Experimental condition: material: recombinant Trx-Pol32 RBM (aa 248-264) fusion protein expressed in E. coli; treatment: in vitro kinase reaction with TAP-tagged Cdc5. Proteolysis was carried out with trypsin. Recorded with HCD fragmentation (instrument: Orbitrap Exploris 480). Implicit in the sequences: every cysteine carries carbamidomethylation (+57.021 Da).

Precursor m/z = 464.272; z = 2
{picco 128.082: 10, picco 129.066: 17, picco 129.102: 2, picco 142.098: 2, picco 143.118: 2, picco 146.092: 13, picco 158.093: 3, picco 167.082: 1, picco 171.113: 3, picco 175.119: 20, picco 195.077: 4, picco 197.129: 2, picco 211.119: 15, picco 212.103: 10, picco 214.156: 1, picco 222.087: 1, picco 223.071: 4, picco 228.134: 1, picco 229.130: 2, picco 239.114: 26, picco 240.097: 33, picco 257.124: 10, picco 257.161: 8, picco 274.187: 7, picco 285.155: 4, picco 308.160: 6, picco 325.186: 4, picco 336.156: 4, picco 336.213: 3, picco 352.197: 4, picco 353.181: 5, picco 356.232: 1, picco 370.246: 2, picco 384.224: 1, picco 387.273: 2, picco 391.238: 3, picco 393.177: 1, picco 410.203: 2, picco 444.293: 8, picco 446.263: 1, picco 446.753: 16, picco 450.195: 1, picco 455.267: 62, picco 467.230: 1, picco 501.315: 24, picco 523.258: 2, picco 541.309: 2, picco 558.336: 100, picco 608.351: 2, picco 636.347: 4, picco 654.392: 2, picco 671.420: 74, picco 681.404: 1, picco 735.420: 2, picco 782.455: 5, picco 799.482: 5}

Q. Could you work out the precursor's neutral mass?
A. From (m/z − 1.00728) × 2 we get 926.529 Da.

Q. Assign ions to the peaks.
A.
- 175.12: y1
- 274.19: y2
- 387.27: y3
- 444.29: y4
- 501.32: y5
- 558.34: y6
- 671.42: y7
- 336.21: y7++
- 799.48: y8
- 257.12: b2
- 158.09: y1-NH3
- 257.16: y2-NH3
- 370.25: y3-NH3
- 541.31: y6-NH3
- 654.39: y7-NH3
- 782.46: y8-NH3
- 239.11: b2-H2O
- 240.10: b2-NH3
- 352.20: b3-H2O
- 353.18: b3-NH3
- 410.20: b4-NH3
- 467.23: b5-NH3
- 523.26: b6-H2O
- 636.35: b7-H2O
- 735.42: b8-H2O
- 229.13: a2
- 455.27: precursor-H2O++
- 143.12: int(LG-CO)
- 171.11: int(LG)
- 228.13: int(LGG)
- 285.16: int(LGGG)

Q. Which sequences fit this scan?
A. QQLGGGIVR, 0.99

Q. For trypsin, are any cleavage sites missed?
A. The peptide contains none.

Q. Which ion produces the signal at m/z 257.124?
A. The ion at m/z 257.124 is b2, corresponding to the first 2 residues (QQ), charge 1+.

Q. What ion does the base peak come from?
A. The identity of the m/z 558.336 peak is y6: the last 6 residues (GGGIVR), charge 1+.

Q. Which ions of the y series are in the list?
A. y1, y2, y3, y4, y5, y6, y7 and y8.